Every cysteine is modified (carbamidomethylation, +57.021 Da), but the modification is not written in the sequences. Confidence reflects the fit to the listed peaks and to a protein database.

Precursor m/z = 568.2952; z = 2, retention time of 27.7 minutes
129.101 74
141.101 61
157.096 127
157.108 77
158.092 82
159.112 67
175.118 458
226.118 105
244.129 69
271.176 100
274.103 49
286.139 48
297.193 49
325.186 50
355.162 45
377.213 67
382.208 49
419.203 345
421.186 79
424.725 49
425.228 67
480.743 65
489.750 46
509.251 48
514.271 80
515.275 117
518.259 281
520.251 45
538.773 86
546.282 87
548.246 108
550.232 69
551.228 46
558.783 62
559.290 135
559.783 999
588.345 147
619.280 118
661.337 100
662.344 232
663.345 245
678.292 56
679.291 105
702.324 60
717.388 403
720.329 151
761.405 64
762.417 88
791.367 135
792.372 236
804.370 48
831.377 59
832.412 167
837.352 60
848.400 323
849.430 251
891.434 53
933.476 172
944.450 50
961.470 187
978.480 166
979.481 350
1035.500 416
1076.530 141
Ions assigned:
- 175.118: y1 +R
- 588.345: y5
- 717.388: y6 +E
- 832.412: y7 +D
- 979.481: y8 +F
- 419.203: b3 +RFD
- 548.246: b4 +E
- 619.280: b5 +A
- 720.329: b6 +T
- 961.470: b8 +QL
- 157.108: y1-18
- 158.092: y1-17
- 271.176: y2-17
- 702.324: b6-18
- 944.450: b8-17
- 520.251: a4
- 933.476: a8
- 559.290: parent-18^2
- 559.783: parent-17^2
Proposed peptide: RFDEATQLR
Confidence: 99%
Not ruled out: n/a
Formula: C48H78N16O16
Share of listed intensity explained: 46%
Bonds covered: 7 of 8
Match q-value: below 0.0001
From protein: ATP-dependent 6-phosphofructokinase, liver type (PFKL, P17858)
Order not shown by the fragments: Q7-L8
Likely interfering peptide: VGESVFHTTR (2+, m/z 566.79): b2 157.096, b3 286.139, y3 377.213, y4 514.271, y5 661.337

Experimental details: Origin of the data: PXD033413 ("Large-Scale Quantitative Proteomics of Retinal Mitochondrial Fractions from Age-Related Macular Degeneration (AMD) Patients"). Taxonomy: Homo sapiens. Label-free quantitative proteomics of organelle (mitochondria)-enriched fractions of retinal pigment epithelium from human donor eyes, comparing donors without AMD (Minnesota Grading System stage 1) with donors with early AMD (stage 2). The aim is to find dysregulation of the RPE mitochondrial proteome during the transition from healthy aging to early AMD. The sample: material: retinal pigment epithelium, organelle-enriched fraction; clinical group: early AMD (Minnesota Grading System stage 2). The digest was prepared with trypsin. The experiment used Orbitrap Fusion Lumos as its mass spectrometer.